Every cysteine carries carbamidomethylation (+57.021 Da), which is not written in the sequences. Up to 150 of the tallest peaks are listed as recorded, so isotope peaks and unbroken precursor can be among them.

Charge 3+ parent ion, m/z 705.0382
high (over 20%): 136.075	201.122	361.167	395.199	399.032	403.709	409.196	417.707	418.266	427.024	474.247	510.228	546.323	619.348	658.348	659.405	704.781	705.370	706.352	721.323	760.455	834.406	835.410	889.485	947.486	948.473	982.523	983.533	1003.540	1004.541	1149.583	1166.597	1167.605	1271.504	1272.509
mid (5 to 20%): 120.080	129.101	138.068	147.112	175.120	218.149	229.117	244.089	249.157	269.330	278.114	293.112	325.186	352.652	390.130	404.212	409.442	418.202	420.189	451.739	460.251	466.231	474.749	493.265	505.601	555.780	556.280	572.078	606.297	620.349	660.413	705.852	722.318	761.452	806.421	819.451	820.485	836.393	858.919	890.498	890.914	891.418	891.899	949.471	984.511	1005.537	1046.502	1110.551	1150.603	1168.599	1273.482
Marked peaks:
y1: 147.112
y2: 218.149
y4: 418.266
y5: 546.323
y6: 659.405
y7: 760.455
y8: 889.485
y9: 1003.540
y10: 1166.597
b3: 395.199
b4: 510.228
b6: 721.323
b6(2+): 361.167
b7: 834.406
b7(2+): 417.707
b8: 947.486
b8(2+): 474.247
b9: 1110.551
b9(2+): 555.780
b16(2+): 948.473
y1-H2O: 129.101
y2-NH3: 201.122
y9-H2O(2+): 493.265
y10-NH3: 1149.583
b6-NH3(2+): 352.652
b7-NH3(2+): 409.196
NE internal: 244.089
YN internal: 278.114
PNL internal: 325.186
Imm-Y: 136.075
b8(2+)+i: 474.749
b9(2+)+i: 556.280
y6+i: 660.413
y7+i: 761.452
b7+i: 835.410
y9+i: 1004.541
y9+2i: 1005.537
y10+i: 1167.605
y10+2i: 1168.599
First choice: KHEDPNLLYNETLQSIAK (high, 99%)
Modified residues: none
Elemental formula: C93H149N25O31
Monoisotopic mass: 2112.0851 Da
Mass error: +3.6 ppm
Bond coverage: 13 of 17
Protein's organism: Caenorhabditis elegans

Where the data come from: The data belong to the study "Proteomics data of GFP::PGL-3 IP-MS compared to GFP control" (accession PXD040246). The sample was taken from Caenorhabditis elegans. Experimental condition: material: embryos; treatment: heat stress (26 °C); extract: GFP-Trap immunoprecipitation. Proteins were digested with trypsin. Which instrument and fragmentation? Orbitrap Exploris 480 and HCD.